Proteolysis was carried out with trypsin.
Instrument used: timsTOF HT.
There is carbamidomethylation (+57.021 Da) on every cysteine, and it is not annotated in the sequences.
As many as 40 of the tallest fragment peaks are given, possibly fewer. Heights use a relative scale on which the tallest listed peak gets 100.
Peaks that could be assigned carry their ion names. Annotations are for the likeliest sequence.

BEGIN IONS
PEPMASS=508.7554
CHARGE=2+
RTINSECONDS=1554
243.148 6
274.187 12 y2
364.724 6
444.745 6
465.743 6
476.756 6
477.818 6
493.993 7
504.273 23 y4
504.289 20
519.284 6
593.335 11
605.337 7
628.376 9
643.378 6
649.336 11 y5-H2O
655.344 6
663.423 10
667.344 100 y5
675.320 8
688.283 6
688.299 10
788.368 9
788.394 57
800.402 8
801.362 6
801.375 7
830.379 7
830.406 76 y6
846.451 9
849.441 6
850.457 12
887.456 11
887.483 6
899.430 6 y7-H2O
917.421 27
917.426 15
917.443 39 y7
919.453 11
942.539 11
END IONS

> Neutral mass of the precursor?
Subtract 1.00728 from the m/z and multiply the result by 2: 1015.496 Da.

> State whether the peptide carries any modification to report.
Yes. Modification entry: deamidation on Q6.

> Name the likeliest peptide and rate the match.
{"VSYYTQ(deam)VR": "secure, 98%"}